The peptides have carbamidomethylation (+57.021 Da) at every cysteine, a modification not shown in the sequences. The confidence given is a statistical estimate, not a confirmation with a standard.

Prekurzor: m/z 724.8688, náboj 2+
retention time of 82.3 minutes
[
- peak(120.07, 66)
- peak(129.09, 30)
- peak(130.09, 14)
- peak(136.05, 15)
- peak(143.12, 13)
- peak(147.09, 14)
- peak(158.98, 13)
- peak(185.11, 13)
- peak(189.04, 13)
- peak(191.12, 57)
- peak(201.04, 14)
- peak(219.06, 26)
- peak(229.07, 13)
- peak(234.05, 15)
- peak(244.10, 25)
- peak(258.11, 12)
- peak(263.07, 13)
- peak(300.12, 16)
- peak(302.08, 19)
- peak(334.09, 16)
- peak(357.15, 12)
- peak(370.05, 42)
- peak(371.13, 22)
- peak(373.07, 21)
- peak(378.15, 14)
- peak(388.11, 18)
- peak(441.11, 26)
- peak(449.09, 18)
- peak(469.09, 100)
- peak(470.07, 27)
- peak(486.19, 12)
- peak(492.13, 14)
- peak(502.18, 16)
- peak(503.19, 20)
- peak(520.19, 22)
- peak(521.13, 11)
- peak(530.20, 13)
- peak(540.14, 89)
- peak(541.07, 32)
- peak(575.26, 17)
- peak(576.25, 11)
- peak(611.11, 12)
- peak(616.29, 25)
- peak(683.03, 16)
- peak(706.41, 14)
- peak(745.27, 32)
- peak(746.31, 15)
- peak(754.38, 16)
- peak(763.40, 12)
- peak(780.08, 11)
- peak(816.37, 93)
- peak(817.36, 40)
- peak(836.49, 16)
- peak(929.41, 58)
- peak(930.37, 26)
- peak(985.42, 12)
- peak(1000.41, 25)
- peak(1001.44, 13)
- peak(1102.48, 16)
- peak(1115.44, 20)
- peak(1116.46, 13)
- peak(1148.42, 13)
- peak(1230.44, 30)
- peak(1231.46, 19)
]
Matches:
  AFDDAIAELDQLK [near certain]
Modified residues: none
Monoisotopic mass: 1447.7195 Da
Explained intensity: 51%
Bond coverage: 10 of 12
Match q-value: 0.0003
From protein: 14-3-3 domain-containing protein (A0A913XFX7)
Location: 198-210
Species: Exaiptasia diaphana
Observed mass: 1447.723 Da
Residues the ladder does not order: A1-F2, Q11-L12
Peak assignments: 120.07 immonium F | 129.09 y1-H2O+ | 147.09 y1+ | 191.12 a2+ | 201.04 b2-H2O+ | 219.06 b2+ | 334.09 b3+ | 373.07 y6++ | 388.11 y3+ | 449.09 b4+ | 486.19 y4-NH3+ | 492.13 a5+ | 502.18 b5-H2O+ | 503.19 y4+ | 520.19 b5+ | 616.29 y5+ | 745.27 y6+ | 746.31 y6+ isotope | 816.37 y7+ | 817.36 y7+ isotope | 929.41 y8+ | 930.37 y8+ isotope | 1000.41 y9+ | 1001.44 y9+ isotope | 1115.44 y10+ | 1116.46 y10+ isotope | 1230.44 y11+ | 1231.46 y11+ isotope

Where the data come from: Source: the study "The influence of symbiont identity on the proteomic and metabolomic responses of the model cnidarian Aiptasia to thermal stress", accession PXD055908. Sample source (organism): Exaiptasia diaphana. The sample: material: host tissue fraction (symbionts removed). Proteins were proteolysed with trypsin. The instrument in this experiment was Orbitrap Fusion Lumos; ions were fragmented by HCD. Low-resolution MS/MS; allow 0.5 m/z on fragment masses.